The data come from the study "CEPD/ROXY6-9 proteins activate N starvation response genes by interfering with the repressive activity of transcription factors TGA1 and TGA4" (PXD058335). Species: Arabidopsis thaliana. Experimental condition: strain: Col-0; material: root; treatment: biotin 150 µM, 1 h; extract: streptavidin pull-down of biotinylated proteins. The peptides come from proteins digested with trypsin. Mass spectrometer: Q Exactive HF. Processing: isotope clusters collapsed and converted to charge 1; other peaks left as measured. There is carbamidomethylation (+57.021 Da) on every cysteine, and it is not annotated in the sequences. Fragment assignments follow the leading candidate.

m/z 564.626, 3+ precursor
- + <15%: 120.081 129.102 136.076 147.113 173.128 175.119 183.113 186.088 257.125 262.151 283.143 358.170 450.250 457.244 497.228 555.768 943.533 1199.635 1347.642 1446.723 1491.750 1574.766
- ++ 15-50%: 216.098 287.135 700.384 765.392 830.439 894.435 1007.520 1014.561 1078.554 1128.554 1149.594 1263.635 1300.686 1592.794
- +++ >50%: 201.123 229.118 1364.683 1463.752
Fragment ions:
175.119 → y1
186.088 → int(NA)
201.123 → a2
216.098 → int(TN)
229.118 → b2
257.125 → int(NAA)
283.143 → y4++
287.135 → int(TNA)
358.170 → int(TNAA)
450.250 → y3
765.392 → y6
830.439 → y7-CH4SO
894.435 → y7
1007.520 → y8
1014.561 → y9-CH4SO
1078.554 → y9
1149.594 → y10
1199.635 → y11-CH4SO
1263.635 → y11
1300.686 → y12-CH4SO
1364.683 → y12
1446.723 → y13-NH3
1463.752 → y13
1592.794 → y14
Call: VEVTNAAIESLDKM[Oxidation]R - confident
Formula: C70H122N20O26S
Share of listed intensity explained: 79%
Cleavages seen: 12 of 14
Precursor neutral mass: 1690.856 Da